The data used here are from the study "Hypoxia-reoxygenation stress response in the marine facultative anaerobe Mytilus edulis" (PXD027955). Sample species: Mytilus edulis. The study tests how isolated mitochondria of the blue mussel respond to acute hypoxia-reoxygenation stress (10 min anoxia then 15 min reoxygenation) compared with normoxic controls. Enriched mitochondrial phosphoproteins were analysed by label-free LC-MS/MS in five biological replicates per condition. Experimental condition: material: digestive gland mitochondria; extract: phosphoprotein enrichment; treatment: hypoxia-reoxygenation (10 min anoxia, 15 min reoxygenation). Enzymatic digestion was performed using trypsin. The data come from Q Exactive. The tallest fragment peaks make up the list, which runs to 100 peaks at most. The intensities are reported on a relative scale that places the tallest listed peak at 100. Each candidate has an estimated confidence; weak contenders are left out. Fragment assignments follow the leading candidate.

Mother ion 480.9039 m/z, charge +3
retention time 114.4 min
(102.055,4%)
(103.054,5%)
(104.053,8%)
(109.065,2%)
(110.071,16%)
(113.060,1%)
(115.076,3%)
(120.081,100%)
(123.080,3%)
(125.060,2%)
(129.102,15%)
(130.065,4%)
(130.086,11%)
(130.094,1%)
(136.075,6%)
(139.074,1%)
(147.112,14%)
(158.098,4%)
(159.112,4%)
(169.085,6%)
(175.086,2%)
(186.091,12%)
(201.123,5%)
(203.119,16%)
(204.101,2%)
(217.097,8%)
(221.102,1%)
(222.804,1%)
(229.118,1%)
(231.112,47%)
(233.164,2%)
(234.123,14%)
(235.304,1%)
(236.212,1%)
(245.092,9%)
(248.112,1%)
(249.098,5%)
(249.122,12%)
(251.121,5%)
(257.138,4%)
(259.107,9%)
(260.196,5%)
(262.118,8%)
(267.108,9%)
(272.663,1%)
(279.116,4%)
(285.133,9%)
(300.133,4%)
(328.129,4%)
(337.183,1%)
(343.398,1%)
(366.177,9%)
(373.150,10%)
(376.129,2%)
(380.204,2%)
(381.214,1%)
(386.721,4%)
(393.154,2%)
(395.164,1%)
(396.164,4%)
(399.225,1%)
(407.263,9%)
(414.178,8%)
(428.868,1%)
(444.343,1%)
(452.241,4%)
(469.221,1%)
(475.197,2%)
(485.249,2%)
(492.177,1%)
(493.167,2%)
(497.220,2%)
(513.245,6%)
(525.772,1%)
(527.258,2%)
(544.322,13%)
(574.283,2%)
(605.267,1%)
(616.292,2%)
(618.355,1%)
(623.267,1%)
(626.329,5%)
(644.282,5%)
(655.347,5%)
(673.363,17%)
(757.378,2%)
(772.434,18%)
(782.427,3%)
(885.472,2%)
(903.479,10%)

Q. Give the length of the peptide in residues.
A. The peptide is 11 residues long.

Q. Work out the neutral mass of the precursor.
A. 1439.690 Da, which is the difference m/z − 1.00728 multiplied by 3.

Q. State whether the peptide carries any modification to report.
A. The answer is no.

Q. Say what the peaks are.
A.
mz,ion
147.112,y1 +K
260.196,y2 +L
407.263,y3 +F
544.322,y4 +H
272.663,y4^2
673.363,y5 +E
337.183,y5^2
772.434,y6 +V
386.721,y6^2
903.479,y7 +M
452.241,y7^2
525.772,y8^2 +F
129.102,y1-H2O
130.086,y1-NH3
655.347,y5-H2O
885.472,y7-H2O
574.283,y9-NH3^2
259.107,b2-H2O
373.150,b3-H2O
102.055,a1
249.122,a2
201.123,VE-CO internal
229.118,VE internal
234.123,FN-CO internal
249.098,EH-H2O internal
251.121,FM-CO internal
257.138,HF-CO internal
262.118,FN internal
267.108,EH internal
279.116,FM internal
285.133,HF internal
366.177,VEH internal
396.164,EHF-H2O internal
414.178,EHF internal
513.245,VEHF internal
527.258,EHFL internal
104.053,M immonium
110.071,H immonium
120.081,F immonium

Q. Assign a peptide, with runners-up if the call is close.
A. EFNFMVEHFLK
Certainty: 0.99

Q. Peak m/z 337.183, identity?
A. m/z 337.183 is identified as y5^2, representing the last 5 residues (EHFLK), charge 2+.

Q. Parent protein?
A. BPHL (MEDL_25246, A0A8S3RQD6), residues 307 to 317.

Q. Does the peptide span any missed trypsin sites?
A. No site was missed.

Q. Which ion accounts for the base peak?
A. That's F immonium at m/z 120.081, in other words the immonium ion of phenylalanine.